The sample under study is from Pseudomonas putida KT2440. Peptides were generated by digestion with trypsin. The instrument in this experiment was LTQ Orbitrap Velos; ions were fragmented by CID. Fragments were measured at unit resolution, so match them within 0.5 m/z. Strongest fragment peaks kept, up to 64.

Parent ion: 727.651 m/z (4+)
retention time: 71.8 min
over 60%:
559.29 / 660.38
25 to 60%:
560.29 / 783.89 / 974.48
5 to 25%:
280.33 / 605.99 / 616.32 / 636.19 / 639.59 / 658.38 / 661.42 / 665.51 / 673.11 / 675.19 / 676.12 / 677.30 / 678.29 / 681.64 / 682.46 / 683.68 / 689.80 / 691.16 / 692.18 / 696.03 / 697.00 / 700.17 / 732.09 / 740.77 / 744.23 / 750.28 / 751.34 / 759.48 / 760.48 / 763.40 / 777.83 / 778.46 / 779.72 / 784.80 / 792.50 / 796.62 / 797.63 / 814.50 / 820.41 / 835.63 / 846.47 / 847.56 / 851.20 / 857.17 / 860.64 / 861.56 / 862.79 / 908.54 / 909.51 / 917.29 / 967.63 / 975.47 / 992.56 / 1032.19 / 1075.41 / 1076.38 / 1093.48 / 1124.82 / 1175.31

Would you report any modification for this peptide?
None.

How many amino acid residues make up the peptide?
Its length is 27 residues.

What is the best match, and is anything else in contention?
ALHQQVDSLTKQIEKLTGASVTPISSR
Certainty: confident, 99%

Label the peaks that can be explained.
280.33 → y5++
559.29 → y5
639.59 → y18+++ or b17-H2O+++
660.38 → y6
661.42 → y6 13C
677.30 → b6 or y19+++
732.09 → b13++
750.28 → b21+++
759.48 → y7
760.48 → y7 13C
792.50 → b7
796.62 → b14++
820.41 → y23+++
846.47 → y8
847.56 → y8 13C
860.64 → b15++
917.29 → b16++ or y9
967.63 → b17++
974.48 → y10
975.47 → y10 13C
992.56 → b9
1093.48 → b10
1124.82 → b21++
1175.31 → b22++

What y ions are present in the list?
y5, y6, y7, y8, y10 and y23.

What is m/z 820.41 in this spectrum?
m/z 820.41 corresponds to y23+++, i.e. the last 23 residues (QVDSLTKQIEKLTGASVTPISSR), charge 3+.

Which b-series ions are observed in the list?
b7, b9, b10, b13, b14, b15, b17, b21 and b22.